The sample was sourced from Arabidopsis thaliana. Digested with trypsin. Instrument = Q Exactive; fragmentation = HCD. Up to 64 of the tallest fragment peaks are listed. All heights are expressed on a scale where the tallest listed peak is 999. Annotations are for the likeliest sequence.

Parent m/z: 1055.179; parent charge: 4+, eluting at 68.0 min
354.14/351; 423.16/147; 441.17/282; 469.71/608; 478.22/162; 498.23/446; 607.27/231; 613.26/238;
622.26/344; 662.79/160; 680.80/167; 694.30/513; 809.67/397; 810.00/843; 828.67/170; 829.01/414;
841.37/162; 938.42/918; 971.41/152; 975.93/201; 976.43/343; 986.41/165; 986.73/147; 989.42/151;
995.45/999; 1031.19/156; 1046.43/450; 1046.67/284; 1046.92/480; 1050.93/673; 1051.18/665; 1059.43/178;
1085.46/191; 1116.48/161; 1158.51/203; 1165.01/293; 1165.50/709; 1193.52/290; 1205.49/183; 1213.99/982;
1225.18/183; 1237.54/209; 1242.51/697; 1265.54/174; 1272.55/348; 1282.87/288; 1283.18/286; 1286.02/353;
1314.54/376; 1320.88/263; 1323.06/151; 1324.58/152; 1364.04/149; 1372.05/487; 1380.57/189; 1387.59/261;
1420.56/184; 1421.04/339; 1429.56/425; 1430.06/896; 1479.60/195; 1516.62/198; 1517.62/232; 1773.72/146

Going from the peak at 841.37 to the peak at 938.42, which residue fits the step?
Subtraction gives 97.05, which matches the residue mass of proline (P) (97.05).

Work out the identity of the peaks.
354.14 b3-H2O
441.17 b4-H2O
469.71 y8 2+
478.22 y4
498.23 y9 2+
607.27 y5
622.26 b12-H2O 2+
680.80 b13 2+
694.30 y6
809.67 y21 3+
810.00 y21 3+ 13C
828.67 y22 3+
829.01 y22 3+ 13C
841.37 y7
938.42 y8
971.41 b9-H2O
975.93 y17 2+
976.43 y17 2+ 13C
986.41 y27 3+
989.42 b9
995.45 y9
1050.93 b21 2+
1059.43 y18 2+
1085.46 b10-H2O
1116.48 y20-H3PO4 2+
1158.51 y10
1165.01 y21-H3PO4 2+
1193.52 y22-H3PO4 2+
1205.49 y21-NH3 2+
1213.99 y21 2+
1242.51 y22 2+
1265.54 y24-H3PO4 2+
1272.55 y11
1282.87 y36 3+
1286.02 y23 2+
1314.54 y24 2+
1320.88 y37 3+
1323.06 y25-H3PO4 2+
1372.05 y25 2+
1380.57 y26-H3PO4 2+
1387.59 y12
1420.56 y26-H2O 2+
1421.04 y26-NH3 2+
1429.56 y26 2+
1430.06 y26 2+ 13C
1516.62 y13
1517.62 y13 13C
1773.72 b18-H2O

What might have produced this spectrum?
* EQNSSGEKENGTVDDGSGPPDS[Phospho]PTHVEDNYGPFSETSDR 90%
* EQNSSGEKENGTVDDGSGPPDSPT[Phospho]HVEDNYGPFSETSDR 10%

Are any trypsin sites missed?
Missed cleavages: 1; C-terminal to K8.

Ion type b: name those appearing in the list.
b9, b13 and b21.